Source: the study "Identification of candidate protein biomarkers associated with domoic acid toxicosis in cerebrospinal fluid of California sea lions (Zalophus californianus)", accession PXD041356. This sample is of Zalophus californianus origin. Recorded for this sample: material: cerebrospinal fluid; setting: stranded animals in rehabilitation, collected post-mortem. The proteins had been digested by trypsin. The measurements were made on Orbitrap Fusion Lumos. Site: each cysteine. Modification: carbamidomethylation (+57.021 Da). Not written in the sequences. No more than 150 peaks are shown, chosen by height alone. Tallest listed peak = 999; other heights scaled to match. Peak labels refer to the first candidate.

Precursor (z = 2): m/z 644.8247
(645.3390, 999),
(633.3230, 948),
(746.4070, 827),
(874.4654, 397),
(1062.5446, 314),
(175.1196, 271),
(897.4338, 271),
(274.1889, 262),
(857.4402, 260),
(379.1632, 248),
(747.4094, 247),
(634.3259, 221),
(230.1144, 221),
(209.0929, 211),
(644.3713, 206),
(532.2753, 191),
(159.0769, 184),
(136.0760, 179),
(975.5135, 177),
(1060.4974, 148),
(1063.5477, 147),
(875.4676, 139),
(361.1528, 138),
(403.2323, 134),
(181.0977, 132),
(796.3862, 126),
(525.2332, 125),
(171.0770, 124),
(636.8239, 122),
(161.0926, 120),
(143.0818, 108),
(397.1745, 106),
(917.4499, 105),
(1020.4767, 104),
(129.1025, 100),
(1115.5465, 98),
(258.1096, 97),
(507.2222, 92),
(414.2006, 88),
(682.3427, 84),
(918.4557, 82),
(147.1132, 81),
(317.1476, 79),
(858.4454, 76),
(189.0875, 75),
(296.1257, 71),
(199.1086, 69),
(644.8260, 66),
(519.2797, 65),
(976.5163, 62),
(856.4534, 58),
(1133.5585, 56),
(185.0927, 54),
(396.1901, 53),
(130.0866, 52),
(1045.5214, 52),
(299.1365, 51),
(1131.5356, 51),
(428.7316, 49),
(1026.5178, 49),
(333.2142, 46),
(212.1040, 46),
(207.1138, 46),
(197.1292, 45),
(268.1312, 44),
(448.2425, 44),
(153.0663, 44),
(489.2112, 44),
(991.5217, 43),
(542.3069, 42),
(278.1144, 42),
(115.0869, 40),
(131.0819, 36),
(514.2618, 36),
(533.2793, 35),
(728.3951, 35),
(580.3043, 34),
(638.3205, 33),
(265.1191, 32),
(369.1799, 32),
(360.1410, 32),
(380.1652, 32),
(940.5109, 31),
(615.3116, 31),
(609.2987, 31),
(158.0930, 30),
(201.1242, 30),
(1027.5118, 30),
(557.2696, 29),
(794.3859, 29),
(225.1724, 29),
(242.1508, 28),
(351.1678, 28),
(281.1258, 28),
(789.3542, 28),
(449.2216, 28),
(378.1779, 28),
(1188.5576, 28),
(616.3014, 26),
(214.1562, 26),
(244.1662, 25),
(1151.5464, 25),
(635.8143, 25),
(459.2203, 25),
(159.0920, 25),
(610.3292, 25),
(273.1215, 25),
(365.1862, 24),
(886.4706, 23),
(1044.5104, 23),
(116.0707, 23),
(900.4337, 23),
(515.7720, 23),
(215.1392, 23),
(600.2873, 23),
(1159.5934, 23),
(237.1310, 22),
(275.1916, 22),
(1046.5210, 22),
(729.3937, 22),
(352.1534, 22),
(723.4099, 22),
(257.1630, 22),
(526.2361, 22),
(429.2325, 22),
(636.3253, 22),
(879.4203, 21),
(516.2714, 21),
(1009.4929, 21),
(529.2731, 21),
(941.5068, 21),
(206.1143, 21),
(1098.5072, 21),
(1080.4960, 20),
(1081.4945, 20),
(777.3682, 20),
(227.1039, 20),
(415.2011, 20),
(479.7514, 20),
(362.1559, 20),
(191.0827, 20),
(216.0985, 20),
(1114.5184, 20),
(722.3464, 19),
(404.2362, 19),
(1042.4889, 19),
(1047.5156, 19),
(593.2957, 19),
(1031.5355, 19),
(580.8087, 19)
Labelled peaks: 175.1196 y1+, 274.1889 y2+, 403.2323 y3+, 532.2753 y4+, 633.3230 y5+, 746.4070 y6+, 874.4654 y7+, 975.5135 y8+, 1062.5446 y9+, 1159.5934 y10+, 580.3043 y10++, 227.1039 b2+, 158.0930 y1-NH3+, 257.1630 y2-NH3+, 514.2618 y4-H2O+, 615.3116 y5-H2O+, 616.3014 y5-NH3+, 728.3951 y6-H2O+, 856.4534 y7-H2O+, 857.4402 y7-NH3+, 428.7316 y7-H2O++, 479.7514 y8-NH3++, 1045.5214 y9-NH3+, 209.0929 b2-H2O+, 296.1257 b3-H2O+, 397.1745 b4-H2O+, 525.2332 b5-H2O+, 638.3205 b6-H2O+, 199.1086 a2+, 635.8143 precursor-H2O++, 644.8260 precursor++, 161.0926 ST-CO internal, 171.0770 ST-H2O internal, 185.0927 PS internal, 189.0875 ST internal, 197.1292 IT-H2O internal, 212.1040 TQ-H2O internal, 214.1562 QI-CO internal, 215.1392 IT internal, 230.1144 TQ internal, 242.1508 QI internal, 299.1365 STQ-H2O internal, 317.1476 STQ internal, 360.1410 TEE internal, 414.2006 PSTQ internal, 275.1916 y2+ isotope, 404.2362 y3+ isotope, 415.2011 PSTQ internal isotope, 429.2325 y7-H2O++ isotope, 526.2361 b5-H2O+ isotope, 533.2793 y4+ isotope, 580.8087 y10++ isotope, 634.3259 y5+ isotope, 729.3937 y6-H2O+ isotope, 747.4094 y6+ isotope, 858.4454 y7-NH3+ isotope, 875.4676 y7+ isotope, 976.5163 y8+ isotope, 1046.5210 y9-NH3+ isotope, 1047.5156 y9-NH3+ 2nd isotope, 1063.5477 y9+ isotope
What it could be:
#1 EPSTQITEEVR [almost certain, 99%]
Mods: none
Chemical formula: C53H89N15O22
Precursor mass error: +3.2 ppm
Matched intensity: 55%
Bonds covered: 10 of 10
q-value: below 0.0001
Source protein: Inositol 1,4,5-trisphosphate receptor (ITPR1, A0A6J2CFP8)
Taxon: Zalophus californianus
Observed mass: 1287.635 Da
Residues the ladder does not order: none